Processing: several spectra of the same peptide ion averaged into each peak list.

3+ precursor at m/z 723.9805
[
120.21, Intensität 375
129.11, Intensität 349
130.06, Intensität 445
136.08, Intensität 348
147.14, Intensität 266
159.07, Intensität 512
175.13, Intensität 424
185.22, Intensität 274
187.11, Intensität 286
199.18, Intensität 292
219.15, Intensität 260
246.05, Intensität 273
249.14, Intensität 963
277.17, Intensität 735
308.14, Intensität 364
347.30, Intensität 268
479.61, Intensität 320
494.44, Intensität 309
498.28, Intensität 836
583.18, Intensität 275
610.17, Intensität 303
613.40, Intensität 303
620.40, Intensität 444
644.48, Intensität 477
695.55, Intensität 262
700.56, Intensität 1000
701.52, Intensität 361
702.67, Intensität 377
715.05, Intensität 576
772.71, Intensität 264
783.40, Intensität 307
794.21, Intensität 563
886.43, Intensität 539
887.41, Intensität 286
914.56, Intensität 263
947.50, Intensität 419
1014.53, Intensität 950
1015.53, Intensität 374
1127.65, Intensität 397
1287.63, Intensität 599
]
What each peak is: y1 +R (175.13); y4 +HGE (498.28); y5 +D (613.40); y7 +WS (886.43); y8 2+ +A (479.61); y9 +G (1014.53); y10 +L (1127.65); y11 +C[Carbamidomethyl] (1287.63); y11 2+ (644.48); y13 2+ +WL (794.21); y14 3+ +C[Carbamidomethyl] (583.18); y15 2+ +F (947.50); b2 +FE (277.17); a2 (249.14); immonium F (120.21); immonium W (159.07); y7 M+1 (887.41); y9 M+1 (1015.53)
Interpretation: FEFC[Carbamidomethyl]WLC[Carbamidomethyl]LGAWSDHGER (0.99)
PTMs: carbamidomethylation on C4 and carbamidomethylation on C7
Elemental formula: C98H132N26O27S2
Theoretical neutral mass: 2168.9197 Da
Intensity explained: 54%
Cleavages seen: 11 of 16
Order taken from the database: F1-E2, W5-L6, W11-S12, H14-E16

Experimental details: The sample is from Zea mays. Fragmentation was carried out by HCD. Expect fragment mass errors of up to 0.5 m/z.